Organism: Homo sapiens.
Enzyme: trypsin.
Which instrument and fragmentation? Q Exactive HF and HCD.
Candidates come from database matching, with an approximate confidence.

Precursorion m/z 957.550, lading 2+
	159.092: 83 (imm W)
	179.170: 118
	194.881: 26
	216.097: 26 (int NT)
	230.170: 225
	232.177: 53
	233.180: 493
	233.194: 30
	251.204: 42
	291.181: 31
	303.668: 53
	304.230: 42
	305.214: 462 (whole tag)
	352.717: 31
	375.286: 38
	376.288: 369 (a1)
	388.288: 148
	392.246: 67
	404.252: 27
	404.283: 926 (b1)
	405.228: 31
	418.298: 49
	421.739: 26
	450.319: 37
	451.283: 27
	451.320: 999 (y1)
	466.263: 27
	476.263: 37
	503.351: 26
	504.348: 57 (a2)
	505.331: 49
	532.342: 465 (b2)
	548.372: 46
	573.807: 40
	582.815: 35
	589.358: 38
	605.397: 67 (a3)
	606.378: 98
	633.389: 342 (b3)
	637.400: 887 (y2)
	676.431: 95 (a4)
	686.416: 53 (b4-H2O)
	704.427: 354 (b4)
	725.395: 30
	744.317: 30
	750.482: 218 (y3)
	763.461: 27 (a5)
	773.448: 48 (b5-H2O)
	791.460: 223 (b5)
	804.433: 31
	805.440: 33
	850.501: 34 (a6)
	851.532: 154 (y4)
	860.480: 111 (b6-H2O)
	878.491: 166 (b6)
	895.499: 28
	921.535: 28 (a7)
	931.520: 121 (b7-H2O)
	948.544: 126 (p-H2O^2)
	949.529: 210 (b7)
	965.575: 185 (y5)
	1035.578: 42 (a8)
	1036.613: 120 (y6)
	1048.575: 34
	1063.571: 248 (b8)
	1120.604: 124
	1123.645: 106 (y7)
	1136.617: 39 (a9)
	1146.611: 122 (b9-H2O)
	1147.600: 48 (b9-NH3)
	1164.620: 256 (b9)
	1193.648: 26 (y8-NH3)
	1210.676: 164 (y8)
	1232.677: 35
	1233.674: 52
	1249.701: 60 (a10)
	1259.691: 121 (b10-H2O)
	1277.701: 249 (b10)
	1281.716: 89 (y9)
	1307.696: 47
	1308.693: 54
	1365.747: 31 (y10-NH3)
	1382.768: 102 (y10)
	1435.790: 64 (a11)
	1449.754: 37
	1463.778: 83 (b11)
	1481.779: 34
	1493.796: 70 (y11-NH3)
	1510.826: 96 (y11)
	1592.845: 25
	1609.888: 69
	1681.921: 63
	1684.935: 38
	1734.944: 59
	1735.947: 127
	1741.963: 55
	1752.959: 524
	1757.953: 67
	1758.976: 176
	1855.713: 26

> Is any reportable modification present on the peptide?
Yes. Mods: a TMTpro tag on the N-terminus and a TMTpro tag on K12.

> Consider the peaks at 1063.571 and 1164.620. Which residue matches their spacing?
The difference is 101.049, which corresponds to threonine (T), residue mass 101.048.

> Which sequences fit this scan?
(+304.21)-VQTASSANTLWK(+304.21) (99%)

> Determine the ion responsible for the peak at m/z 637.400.
The peak at m/z 637.400 is y2: the last 2 residues (WK), charge 1+.

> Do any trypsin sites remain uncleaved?
Missed cleavages: none.

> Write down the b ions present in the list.
b1, b2, b3, b4, b5, b6, b7, b8, b9, b10 and b11.

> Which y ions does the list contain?
y1, y2, y3, y4, y5, y6, y7, y8, y9, y10 and y11.